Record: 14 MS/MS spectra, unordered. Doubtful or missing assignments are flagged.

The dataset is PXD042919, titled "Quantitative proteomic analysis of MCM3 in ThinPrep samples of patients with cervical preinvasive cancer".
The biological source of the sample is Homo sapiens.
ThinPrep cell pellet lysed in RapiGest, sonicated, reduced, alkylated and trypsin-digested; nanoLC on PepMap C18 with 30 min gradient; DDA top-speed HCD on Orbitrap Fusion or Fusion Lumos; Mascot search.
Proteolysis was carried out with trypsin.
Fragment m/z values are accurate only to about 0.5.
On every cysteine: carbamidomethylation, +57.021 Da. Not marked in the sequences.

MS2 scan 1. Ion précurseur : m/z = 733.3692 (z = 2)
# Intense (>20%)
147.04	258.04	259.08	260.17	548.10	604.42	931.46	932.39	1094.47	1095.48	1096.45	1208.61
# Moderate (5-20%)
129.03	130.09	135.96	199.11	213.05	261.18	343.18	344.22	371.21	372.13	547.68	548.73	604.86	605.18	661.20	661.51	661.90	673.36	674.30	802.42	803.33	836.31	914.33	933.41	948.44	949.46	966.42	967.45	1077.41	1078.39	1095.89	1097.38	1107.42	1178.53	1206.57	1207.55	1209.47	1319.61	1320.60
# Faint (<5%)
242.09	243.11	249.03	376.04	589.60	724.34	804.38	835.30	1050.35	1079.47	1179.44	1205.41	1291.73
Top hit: EKEFPGFLENQK
Match confidence: moderate
Lower-ranked matches: EKEFPGFLEQNK (very low)
Fragment ions, taking the likeliest candidate: b_2 (258.04) | y_8 (932.39) | b_8-NH3 (931.46) | y_10 (1208.61) | y_1 (147.04) | y_8 iso1 (933.41) | y_3-H2O (371.21) | b_11 or y_11-NH3 (1319.61) | y_1-H2O (129.03) | b_9 (1077.41) | b_8 (948.44) | y_8-H2O (914.33) | y_10++ (604.86) | b_9 iso1 (1078.39) | y_10 iso1 (1209.47) | precursor-H2O++ (724.34)

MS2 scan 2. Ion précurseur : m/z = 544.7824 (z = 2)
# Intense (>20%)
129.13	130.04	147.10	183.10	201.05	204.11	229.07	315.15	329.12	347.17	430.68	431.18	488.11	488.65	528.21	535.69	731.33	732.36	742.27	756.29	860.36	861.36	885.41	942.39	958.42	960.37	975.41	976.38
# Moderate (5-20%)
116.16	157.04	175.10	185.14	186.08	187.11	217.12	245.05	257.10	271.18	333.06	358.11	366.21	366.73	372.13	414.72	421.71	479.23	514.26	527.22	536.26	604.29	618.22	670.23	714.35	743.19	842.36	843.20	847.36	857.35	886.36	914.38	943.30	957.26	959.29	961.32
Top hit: LDELRDE(me)GK
Match confidence: low
Lower-ranked matches: LDELR(me)DEGK (very low); LDELRD(me)EGK (very low)
Taxon: Homo sapiens
Fragment ions, taking the likeliest candidate: y_8 (975.41) | y_7++ (430.68) | y_7 (860.36) | y_8++ (488.11) | b_6 (742.27) | b_2 (229.07) | y_1-H2O (129.13) | y_1 (147.10) | y_2 (204.11) | y_8 iso1 (976.38) | b_8 (942.39) | y_3 (347.17) | a_2 (201.05) | y_6 (731.33) | b_7 (885.41) | y_7 iso1 (861.36) | y_3-H2O (329.12) | y_8-NH3 (958.42) | precursor-H2O++ (535.69) | b_8 iso1 (943.30) | y_5 (618.22) | y_6-NH3 or a_6 (714.35) | b_3 (358.11) | a_7 (857.35) | b_6 iso1 (743.19) | y_6++ (366.21) | y_7-H2O (842.36) | b_7 iso1 (886.36) | y_8-NH3 iso1 (959.29) | a_8 (914.38)

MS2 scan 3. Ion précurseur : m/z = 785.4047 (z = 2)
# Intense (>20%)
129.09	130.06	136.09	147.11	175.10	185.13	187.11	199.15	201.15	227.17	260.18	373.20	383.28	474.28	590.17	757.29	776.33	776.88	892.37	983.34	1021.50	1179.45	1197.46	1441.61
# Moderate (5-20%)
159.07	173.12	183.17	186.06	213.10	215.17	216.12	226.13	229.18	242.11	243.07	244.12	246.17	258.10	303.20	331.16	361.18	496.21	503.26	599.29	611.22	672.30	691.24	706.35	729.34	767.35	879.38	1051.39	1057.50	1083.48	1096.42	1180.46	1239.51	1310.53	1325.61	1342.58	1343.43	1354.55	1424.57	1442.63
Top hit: KSDTSGDYEITLLK
Match confidence: very high
Matched intensity: 46%
Taxon: Homo sapiens
Order taken from the database: T4-S5, G6-D7, Y8-E9
Fragment ions: y_1-H2O (129.09) | b_2-NH3 (199.15) | y_1 (147.11) | y_2 (260.18) | Imm-Y (136.09) | b_9 (983.34) | b_11-H2O (1179.45) | y_4 (474.28) | y_13 (1441.61) | b_11 (1197.46) | precursor-H2O++ (776.33) | y_3 (373.20) | b_2 (216.12) | y_7 (879.38) | y_9 (1051.39) | b_12 (1310.53) | b_7 (691.24) | y_2-H2O (242.11) | b_3 (331.16) | a_3 (303.20) | y_13 iso1 (1442.63) | y_11 (1239.51) | b_10 (1096.42) | y_12 (1354.55)

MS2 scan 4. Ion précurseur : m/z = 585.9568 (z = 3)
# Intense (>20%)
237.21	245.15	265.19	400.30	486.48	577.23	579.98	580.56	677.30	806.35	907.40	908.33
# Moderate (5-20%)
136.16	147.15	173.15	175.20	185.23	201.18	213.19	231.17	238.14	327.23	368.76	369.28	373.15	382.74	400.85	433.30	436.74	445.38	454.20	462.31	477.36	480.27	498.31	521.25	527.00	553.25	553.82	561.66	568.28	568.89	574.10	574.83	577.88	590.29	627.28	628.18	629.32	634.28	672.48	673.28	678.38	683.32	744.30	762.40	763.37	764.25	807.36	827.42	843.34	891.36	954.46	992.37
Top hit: NREVAGHTEQLQMSR
Match confidence: very high
Matched intensity: 28%
Taxon: Homo sapiens
Order taken from the database: N1-R2, V4-G6, Q12-S14
Fragment ions: precursor-H2O+++ (579.98) | y_2-NH3 (245.15) | b_3 (400.30) | b_6 (627.28) | y_1 (175.20) | b_7++ (382.74) | y_7 (891.36) | y_8 (992.37) | y_6 (762.40) | b_12-H2O++ (673.28) | b_8++ (433.30) | y_4 (521.25) | b_2++ (136.16) | y_5 (634.28) | y_6-H2O (744.30) | b_6 iso1 (628.18) | b_10++ (561.66) | b_7 (764.25) | y_6 iso1 (763.37)

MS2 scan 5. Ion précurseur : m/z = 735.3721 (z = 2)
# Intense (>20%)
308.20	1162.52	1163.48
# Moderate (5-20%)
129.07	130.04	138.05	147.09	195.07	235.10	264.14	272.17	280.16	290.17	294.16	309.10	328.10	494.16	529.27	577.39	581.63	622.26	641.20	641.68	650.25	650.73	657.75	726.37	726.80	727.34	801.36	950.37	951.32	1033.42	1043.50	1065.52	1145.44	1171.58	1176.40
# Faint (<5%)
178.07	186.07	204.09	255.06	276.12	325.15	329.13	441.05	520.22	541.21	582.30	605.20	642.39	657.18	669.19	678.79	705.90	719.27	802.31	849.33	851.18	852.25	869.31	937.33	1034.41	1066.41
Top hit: LGHPDTLNQGE(me)FK
Match confidence: high
Matched intensity: 65%
Taxon: Homo sapiens
Order taken from the database: L7-N8
Fragment ions: y_10 (1162.52) | b_3 (308.20) | y_10 iso1 (1163.48) | y_2 (294.16) | y_11++ (650.25) | b_3-H2O (290.17) | y_8 (950.37) | y_1-H2O (129.07) | y_4 (494.16) | y_9 (1065.52) | precursor-NH3++ (727.34) | y_1 (147.09) | y_10-NH3 (1145.44) | y_5 (622.26) | precursor-H2O++ (726.37) | a_3 (280.16) | y_8 iso1 (951.32) | b_10 (1033.42) | b_11 (1176.40) | y_9 iso1 (1066.41) | y_7 (849.33) | b_10 iso1 (1034.41) | y_5-NH3 (605.20) | y_12++ (678.79) | b_5 (520.22) | y_6-NH3 (719.27) | y_2-H2O (276.12)

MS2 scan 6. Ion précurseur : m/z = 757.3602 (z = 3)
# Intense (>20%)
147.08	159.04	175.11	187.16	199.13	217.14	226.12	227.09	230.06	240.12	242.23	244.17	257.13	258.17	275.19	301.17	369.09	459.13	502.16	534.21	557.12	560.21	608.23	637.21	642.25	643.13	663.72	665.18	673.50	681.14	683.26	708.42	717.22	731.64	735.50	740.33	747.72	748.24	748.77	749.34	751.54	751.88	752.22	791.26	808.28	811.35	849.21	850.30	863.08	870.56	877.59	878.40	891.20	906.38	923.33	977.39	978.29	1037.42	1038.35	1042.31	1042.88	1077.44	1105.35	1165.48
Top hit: unassigned

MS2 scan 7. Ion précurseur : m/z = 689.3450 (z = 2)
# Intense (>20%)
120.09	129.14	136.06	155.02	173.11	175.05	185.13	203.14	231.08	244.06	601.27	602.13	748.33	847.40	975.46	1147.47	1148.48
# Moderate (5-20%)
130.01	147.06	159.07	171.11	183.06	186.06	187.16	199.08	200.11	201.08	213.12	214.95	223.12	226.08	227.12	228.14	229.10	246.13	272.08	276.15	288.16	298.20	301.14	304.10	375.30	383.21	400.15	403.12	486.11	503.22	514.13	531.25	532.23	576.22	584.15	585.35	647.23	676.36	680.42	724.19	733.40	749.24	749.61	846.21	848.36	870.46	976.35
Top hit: VMGN(deam)QVFPEVTR
Match confidence: high
Matched intensity: 51%
Taxon: Homo sapiens
Order taken from the database: V1-M2, P8-V10
Fragment ions: y_6 (748.33) | y_5 (601.27) | a_2 (203.14) | y_7 (847.40) | y_10 (1147.47) | y_10 iso1 (1148.48) | b_2 (231.08) | Imm-F (120.09) | y_8 (975.46) | y_1 (175.05) | y_5 iso1 (602.13) | y_6 iso1 (749.24) | b_5 (531.25) | y_8 iso1 (976.35) | a_5 (503.22) | y_2 (276.15) | b_3 (288.16) | b_5-NH3 (514.13) | b_2-H2O (213.12) | y_7 iso1 (848.36) | b_4 (403.12) | precursor-H2O++ (680.42)

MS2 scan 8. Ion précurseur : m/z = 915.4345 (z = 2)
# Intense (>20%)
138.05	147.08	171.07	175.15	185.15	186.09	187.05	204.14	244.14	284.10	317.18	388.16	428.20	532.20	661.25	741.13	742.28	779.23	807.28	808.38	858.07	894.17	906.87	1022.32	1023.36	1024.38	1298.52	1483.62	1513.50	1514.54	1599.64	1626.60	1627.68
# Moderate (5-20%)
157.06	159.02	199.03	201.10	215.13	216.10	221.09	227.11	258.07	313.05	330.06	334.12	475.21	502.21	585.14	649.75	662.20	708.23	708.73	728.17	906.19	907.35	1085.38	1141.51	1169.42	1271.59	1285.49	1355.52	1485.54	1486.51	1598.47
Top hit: no reliable match

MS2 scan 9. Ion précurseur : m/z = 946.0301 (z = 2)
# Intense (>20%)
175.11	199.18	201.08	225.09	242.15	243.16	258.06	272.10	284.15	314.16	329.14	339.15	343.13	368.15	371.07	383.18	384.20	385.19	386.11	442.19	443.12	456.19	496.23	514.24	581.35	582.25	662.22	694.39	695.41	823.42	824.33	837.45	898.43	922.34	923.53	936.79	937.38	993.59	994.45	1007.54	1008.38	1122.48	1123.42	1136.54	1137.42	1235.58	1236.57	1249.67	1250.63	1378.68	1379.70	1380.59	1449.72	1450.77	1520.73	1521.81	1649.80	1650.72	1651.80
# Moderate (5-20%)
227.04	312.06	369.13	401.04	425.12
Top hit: LQEAAELE(me)AVELPVPIR
Match confidence: moderate
Lower-ranked matches: LQEAAE(me)LEAVELPVPIR (very low); LQEAAELEAVE(me)LPVPIR (very low)
Taxon: Homo sapiens
Fragment ions, taking the likeliest candidate: y_5 (581.35) | b_2 (242.15) | y_3 (385.19) | y_6 (694.39) | y_9 (993.59) | y_7 (823.42) | y_10 (1136.54) | y_13 (1449.72) | y_15 (1649.80) | y_12 (1378.68) | y_11 (1249.67) | y_11 iso1 (1250.63) | y_15 iso1 (1650.72) | b_3 (371.07) | y_9 iso1 (994.45) | y_8 (922.34) | y_13 iso1 (1450.77) | y_12 iso1 (1379.70) | b_2-NH3 (225.09) | y_1 (175.11) | y_8 iso1 (923.53) | y_5 iso1 (582.25) | y_14 (1520.73) | y_3 iso1 (386.11) | a_3 (343.13) | precursor-H2O++ (936.79) | b_5-NH3 (496.23) | b_4 (442.19) | y_6 iso1 (695.41) | y_3-NH3 (368.15) | y_7 iso1 (824.33) | b_8 (898.43) | y_10 iso1 (1137.42) | b_4-NH3 (425.12)

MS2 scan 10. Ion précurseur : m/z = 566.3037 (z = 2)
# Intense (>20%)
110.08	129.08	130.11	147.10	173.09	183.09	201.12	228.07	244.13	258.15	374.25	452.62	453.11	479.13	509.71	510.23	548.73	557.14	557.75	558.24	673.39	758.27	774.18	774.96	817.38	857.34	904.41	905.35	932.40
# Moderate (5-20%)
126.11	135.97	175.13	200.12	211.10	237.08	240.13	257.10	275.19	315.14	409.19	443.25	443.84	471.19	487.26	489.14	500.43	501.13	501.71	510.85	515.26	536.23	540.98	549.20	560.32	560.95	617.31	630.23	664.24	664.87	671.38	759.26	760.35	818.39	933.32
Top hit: LNSGE(me)KDVQK
Match confidence: moderate
Lower-ranked matches: LNSGEK(me)DVQK (very low)
Taxon: Homo sapiens
Fragment ions, taking the likeliest candidate: y_1-H2O (129.08) | y_8 (904.41) | b_2 (228.07) | y_1 (147.10) | y_9++ (509.71) | precursor-H2O++ (557.14) | y_8++ (452.62) | b_7 (758.27) | y_8 iso1 (905.35) | y_3 (374.25) | y_7 (817.38) | b_8 (857.34) | y_5 (617.31) | b_5 (515.26) | b_3 (315.14) | a_2 (200.12) | b_2-NH3 (211.10) | y_4 (489.14) | y_2 (275.19) | b_7 iso1 (759.26) | y_7 iso1 (818.39) | y_6 (760.35) | y_2-H2O (257.10) | y_7++ (409.19) | y_4-H2O (471.19)

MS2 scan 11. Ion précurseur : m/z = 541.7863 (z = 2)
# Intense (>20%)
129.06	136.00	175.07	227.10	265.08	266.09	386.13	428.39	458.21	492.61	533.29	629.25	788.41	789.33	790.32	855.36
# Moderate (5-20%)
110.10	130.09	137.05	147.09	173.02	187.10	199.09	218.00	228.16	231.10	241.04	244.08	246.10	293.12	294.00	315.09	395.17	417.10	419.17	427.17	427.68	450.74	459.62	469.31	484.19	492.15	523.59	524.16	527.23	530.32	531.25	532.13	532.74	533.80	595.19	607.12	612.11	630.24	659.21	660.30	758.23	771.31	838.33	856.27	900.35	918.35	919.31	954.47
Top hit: KVPEPCQPK
Match confidence: very high
Matched intensity: 37%
Order taken from the database: C6-Q7
Fragment ions: y_1-H2O (129.06) | y_7 (855.36) | y_7++ (428.39) | y_5 (629.25) | y_2-NH3 (227.10) | precursor-H2O++ (532.74) | y_7 iso1 (856.27) | y_1 (147.09) | y_6 (758.23) | y_2 (244.08) | b_8-H2O (918.35) | b_2 (228.16) | y_4 (532.13) | y_7-NH3 (838.33) | y_5 iso1 (630.24) | b_8-H2O iso1 (919.31) | y_8 (954.47) | y_7-H2O++ (419.17) | y_5-NH3 (612.11) | y_5++ (315.09)

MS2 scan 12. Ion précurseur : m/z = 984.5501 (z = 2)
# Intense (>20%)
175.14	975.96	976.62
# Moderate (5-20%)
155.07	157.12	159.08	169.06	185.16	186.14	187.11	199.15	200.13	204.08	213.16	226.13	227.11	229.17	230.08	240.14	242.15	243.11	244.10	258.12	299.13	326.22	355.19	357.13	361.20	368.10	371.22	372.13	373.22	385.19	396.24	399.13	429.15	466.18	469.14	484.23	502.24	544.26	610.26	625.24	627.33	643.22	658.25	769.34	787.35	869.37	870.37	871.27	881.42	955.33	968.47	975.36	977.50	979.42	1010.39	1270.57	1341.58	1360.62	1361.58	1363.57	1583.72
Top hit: RVELEAALQQAKEE(me)LAR
Match confidence: very low
Fragment ions: precursor-H2O++ (975.96) | y_1 (175.14) | y_4 (502.24) | y_12 (1341.58) | b_3 (385.19) | y_4-H2O (484.23) | b_5 (627.33) | y_11 (1270.57) | b_3-NH3 (368.10) | b_7 (769.34) | y_14 (1583.72) | b_9 (1010.39) | b_5-NH3 (610.26) | a_3 (357.13) | y_1-H2O (157.12) | y_2-NH3 (229.17)

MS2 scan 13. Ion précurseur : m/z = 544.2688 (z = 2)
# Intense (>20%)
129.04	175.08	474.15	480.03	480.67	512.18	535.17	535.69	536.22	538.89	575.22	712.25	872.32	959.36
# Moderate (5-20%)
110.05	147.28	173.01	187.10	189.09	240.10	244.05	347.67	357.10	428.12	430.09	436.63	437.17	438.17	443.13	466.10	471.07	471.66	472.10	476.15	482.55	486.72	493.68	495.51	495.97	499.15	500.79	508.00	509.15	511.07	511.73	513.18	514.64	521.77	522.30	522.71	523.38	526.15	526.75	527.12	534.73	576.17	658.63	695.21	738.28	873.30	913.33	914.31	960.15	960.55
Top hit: unassigned

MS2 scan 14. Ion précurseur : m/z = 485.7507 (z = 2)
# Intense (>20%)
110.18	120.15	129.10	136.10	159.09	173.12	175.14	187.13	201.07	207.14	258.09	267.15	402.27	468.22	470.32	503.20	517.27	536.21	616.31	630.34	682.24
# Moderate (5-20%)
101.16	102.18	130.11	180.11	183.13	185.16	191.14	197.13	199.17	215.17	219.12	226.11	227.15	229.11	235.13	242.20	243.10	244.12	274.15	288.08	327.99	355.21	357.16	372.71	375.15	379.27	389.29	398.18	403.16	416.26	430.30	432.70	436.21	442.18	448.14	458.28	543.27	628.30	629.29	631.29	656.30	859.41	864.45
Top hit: QPEDVNLR
Match confidence: low
Fragment ions: y_1 (175.14) | y_5 (616.31) | y_3 (402.27) | b_4 (470.32) | y_2 (288.08) | b_2 (226.11) | b_3 (355.21) | a_1 (101.16)